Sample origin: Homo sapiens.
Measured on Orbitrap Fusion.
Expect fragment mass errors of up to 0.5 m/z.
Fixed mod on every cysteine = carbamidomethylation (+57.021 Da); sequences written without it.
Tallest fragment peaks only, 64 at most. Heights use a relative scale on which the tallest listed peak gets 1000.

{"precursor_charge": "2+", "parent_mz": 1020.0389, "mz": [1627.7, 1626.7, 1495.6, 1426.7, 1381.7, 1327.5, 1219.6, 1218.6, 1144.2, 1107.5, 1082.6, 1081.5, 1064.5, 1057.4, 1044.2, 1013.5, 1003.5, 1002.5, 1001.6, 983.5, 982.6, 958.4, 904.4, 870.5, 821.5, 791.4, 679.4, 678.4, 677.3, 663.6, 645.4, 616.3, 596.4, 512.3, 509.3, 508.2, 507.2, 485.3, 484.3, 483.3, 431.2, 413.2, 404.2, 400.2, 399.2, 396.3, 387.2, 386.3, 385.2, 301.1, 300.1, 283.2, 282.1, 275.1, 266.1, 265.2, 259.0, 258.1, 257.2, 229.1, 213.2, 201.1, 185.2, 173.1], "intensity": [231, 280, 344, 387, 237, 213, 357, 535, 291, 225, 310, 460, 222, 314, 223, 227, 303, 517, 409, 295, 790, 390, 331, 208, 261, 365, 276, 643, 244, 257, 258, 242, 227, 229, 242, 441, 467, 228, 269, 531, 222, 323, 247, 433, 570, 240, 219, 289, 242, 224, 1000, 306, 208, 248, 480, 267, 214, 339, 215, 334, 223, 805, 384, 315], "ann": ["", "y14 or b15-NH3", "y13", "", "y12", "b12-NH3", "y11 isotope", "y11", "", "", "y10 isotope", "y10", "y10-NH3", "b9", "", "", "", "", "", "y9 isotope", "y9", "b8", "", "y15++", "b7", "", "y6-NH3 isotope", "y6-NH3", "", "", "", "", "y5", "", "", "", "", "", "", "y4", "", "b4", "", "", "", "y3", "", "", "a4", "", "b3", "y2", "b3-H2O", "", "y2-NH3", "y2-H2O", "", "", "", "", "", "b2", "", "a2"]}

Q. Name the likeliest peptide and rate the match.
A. AEVIMNYHVGETVLSLQK(+8) (secure)

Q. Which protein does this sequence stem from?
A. Splicing factor 3B subunit 3 (SF3B3, Q15393), residues 1089 to 1106.

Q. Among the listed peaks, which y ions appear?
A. y2, y3, y4, y5, y9, y10, y11, y12, y13 and y15.

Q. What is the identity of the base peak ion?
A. m/z 300.1 is labelled b3, which refers to the first 3 residues (AEV), charge 1+.

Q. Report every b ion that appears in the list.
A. b2, b3, b4, b7, b8 and b9.